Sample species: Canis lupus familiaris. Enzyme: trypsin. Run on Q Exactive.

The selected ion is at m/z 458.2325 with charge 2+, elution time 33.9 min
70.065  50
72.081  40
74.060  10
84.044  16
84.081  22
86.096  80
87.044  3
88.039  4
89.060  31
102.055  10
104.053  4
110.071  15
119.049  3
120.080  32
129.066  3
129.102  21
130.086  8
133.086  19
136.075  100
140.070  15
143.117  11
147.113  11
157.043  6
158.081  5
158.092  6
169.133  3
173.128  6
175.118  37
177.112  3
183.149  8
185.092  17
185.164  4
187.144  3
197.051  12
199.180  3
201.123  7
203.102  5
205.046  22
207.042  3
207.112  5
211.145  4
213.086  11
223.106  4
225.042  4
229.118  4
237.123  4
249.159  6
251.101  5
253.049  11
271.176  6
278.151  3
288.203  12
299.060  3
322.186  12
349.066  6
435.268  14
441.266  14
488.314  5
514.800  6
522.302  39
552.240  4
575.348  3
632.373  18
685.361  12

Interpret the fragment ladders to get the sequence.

The precursor has m/z 458.2325 and charge 2+, which gives a neutral mass of 914.450 Da.

The y series goes from the C-terminus, and its starting value is water plus a proton (19.018):
y1 175.118: +156.100 = R
y2 288.203: +113.085 = L/I
y3 435.268: +147.065 = F
y4 522.302: +87.034 = S
y5 685.361: +163.059 = Y
What remains between the final y ion and the whole peptide (MH+)? 230.10 = a gap that could be E + T, or M + V

Together the steps give [230.10 Da]YSFLR, with each open stretch written as its mass. L stands for leucine or isoleucine, which have the same mass.

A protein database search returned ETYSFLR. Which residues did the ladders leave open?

ET weighs 230.090, for the gap of 230.10.
Total: 914.450 Da calculated, 914.450 Da from the precursor.

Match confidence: 0.98
Assigned peaks:
ion	m/z
imm. Y	136.08
imm. L/I	86.10
y4	522.30
y1	175.12
imm. F	120.08
imm. E-H2O	84.04
y3	435.27
y2	288.20
y5	685.36
b2-H2O	213.09
a1	102.06
imm. T	74.06
y2-NH3	271.18
y1-NH3	158.09
int. YS	251.10
a2	203.10
int. YS-CO	223.11